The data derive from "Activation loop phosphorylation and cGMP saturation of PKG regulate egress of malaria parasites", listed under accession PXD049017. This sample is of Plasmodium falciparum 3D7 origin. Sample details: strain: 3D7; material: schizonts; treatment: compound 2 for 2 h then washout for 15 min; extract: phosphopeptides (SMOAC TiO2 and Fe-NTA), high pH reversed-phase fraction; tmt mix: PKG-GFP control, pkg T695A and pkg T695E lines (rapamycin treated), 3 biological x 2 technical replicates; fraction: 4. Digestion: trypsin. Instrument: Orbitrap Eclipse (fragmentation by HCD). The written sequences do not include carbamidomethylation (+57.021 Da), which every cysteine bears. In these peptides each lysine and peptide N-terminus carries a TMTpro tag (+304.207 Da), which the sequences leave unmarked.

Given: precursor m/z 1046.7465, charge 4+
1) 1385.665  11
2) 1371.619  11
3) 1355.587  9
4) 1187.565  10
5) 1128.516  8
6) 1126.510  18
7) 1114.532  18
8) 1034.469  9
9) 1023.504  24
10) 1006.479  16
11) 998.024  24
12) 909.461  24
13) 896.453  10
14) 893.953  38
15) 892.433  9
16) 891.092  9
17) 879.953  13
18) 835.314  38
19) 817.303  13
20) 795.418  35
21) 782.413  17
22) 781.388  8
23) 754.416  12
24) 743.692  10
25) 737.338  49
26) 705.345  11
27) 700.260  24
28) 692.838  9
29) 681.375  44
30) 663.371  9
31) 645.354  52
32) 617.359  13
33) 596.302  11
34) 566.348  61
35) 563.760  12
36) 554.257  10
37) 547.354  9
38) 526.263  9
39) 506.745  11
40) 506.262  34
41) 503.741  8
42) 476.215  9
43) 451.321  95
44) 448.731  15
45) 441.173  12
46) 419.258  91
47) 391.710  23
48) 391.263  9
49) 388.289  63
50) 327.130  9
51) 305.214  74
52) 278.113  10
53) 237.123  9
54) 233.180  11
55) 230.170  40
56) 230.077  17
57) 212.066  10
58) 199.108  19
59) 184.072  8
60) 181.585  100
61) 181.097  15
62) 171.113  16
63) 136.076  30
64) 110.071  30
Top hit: NPEHNDDNNKPNDN[+0.9840]LTNDEPTYNNNDDK (prob. 35%) or NPEHNDDNNKPN[+0.9840]DNLTNDEPTYNNNDDK (prob. 30%) or NPEHNDDNNKPNDNLTNDEPTYNNNDDK with an M+1 precursor (prob. 25%)
From protein: 26S proteasome regulatory subunit RPN2, putative (PF3D7_1466300, Q8IKH3) | Organism: Plasmodium falciparum
Fragment assignments under the best match:
1) 1385.665  11 = unknown
2) 1371.619  11 = unknown
3) 1355.587  9 = unknown
4) 1187.565  10 = unknown
5) 1128.516  8 = unknown
6) 1126.510  18 = b7
7) 1114.532  18 = b14++
8) 1034.469  9 = unknown
9) 1023.504  24 = y6
10) 1006.479  16 = y6-NH3
11) 998.024  24 = unknown
12) 909.461  24 = y5
13) 896.453  10 = b5
14) 893.953  38 = b10++
15) 892.433  9 = y5-NH3
16) 891.092  9 = b18+++
17) 879.953  13 = unknown
18) 835.314  38 = unknown
19) 817.303  13 = unknown
20) 795.418  35 = y4
21) 782.413  17 = b4
22) 781.388  8 = unknown
23) 754.416  12 = a4
24) 743.692  10 = unknown
25) 737.338  49 = unknown
26) 705.345  11 = unknown
27) 700.260  24 = unknown
28) 692.838  9 = y9++
29) 681.375  44 = y3
30) 663.371  9 = y3-H2O
31) 645.354  52 = b3
32) 617.359  13 = a3
33) 596.302  11 = b10+++
34) 566.348  61 = y2
35) 563.760  12 = b7++
36) 554.257  10 = unknown
37) 547.354  9 = int(NK)
38) 526.263  9 = unknown
39) 506.745  11 = unknown
40) 506.262  34 = unknown
41) 503.741  8 = y6-NH3++
42) 476.215  9 = int(PTYN)
43) 451.321  95 = y1
44) 448.731  15 = b5++
45) 441.173  12 = unknown
46) 419.258  91 = b1
47) 391.710  23 = b4++
48) 391.263  9 = a1
49) 388.289  63 = unknown
50) 327.130  9 = int(PND)
51) 305.214  74 = tag ion
52) 278.113  10 = int(YN)
53) 237.123  9 = unknown
54) 233.180  11 = unknown
55) 230.170  40 = unknown
56) 230.077  17 = int(ND)
57) 212.066  10 = unknown
58) 199.108  19 = int(PT)
59) 184.072  8 = unknown
60) 181.585  100 = unknown
61) 181.097  15 = int(PT-H2O)
62) 171.113  16 = int(PT-CO)
63) 136.076  30 = immonium Y
64) 110.071  30 = immonium H